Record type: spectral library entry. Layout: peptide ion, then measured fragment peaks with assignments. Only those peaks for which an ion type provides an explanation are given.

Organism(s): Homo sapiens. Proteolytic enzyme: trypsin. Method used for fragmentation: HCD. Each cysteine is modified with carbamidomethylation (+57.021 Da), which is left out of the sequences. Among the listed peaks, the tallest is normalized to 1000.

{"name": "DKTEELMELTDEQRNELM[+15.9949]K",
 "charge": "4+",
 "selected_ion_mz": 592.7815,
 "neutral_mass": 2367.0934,
 "m_z": [129.103, 130.086, 147.113, 226.119, 244.131, 294.149, 473.227, 474.224, 603.260, 632.303, 633.290, 640.301, 664.847, 665.343, 688.348, 696.849, 716.347, 729.368, 752.359, 752.859, 753.362, 761.373, 847.388, 972.439],
 "rel_int": [727, 230, 454, 193, 177, 230, 178, 176, 584, 407, 267, 288, 170, 274, 204, 264, 1000, 271, 193, 226, 351, 598, 210, 222],
 "ion": ["y1-H2O", "y1-NH3", "y1", "b2-H2O", "b2", "y2", "int. TEEL", "b4", "b5", "y15³⁺", "y5-NH3", "y10²⁺", "y11-CH4SO²⁺", "y11-CH4SO²⁺ iso1", "a6", "y11²⁺", "b6", "y12-CH4SO²⁺", "y12-H2O²⁺", "y12-NH3²⁺", "y12-NH3²⁺ iso1", "y12²⁺", "b7", "b16-H2O²⁺"]}
Posterior probability: 99%